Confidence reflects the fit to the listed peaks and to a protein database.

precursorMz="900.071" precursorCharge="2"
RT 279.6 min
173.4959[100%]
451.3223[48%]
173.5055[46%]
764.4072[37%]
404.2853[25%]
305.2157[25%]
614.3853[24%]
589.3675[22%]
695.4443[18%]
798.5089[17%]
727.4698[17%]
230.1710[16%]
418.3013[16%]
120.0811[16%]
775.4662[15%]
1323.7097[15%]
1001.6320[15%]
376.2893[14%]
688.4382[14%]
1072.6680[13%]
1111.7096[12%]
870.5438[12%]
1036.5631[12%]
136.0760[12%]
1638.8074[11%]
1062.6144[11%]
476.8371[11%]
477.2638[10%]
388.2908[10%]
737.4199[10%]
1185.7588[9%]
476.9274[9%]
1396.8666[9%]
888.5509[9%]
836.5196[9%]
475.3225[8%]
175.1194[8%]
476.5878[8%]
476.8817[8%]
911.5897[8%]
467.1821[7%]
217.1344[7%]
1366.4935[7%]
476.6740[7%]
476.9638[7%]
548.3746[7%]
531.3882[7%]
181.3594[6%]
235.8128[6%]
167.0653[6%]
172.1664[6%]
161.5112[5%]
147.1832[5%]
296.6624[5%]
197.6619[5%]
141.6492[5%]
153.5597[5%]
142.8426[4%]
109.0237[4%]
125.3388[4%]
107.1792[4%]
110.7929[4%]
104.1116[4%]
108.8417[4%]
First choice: [TMTpro]-VANVSLLALYK[TMTpro] (0.99)
Mods: a TMTpro tag on the N-terminus and a TMTpro tag on K11
Calculated monoisotopic mass: 1798.1214 Da
Bonds covered: 10 of 10
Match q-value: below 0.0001
Protein match: Small ribosomal subunit protein uS12 (Rps23, P62267)
Neutral mass: 1798.127 Da
Stretches of unproven order: none
Marked peaks:
451.3223 y_1
404.2853 b_1
305.2157 intact tag
614.3853 y_2
589.3675 b_3
798.5089 y_4
727.4698 y_3
775.4662 b_5
1001.6320 b_7
376.2893 a_1
688.4382 b_4
1072.6680 b_8
1111.7096 y_7
870.5438 b_6-H2O
136.0760 Imm-Y
1185.7588 b_9
888.5509 b_6
475.3225 b_2
911.5897 y_5

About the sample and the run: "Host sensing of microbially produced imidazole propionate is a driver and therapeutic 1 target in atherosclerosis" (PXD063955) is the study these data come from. In terms of species, the sample is from Mus musculus. Proteins were cut into peptides with trypsin. Spectra from Orbitrap Fusion, fragmentation method HCD.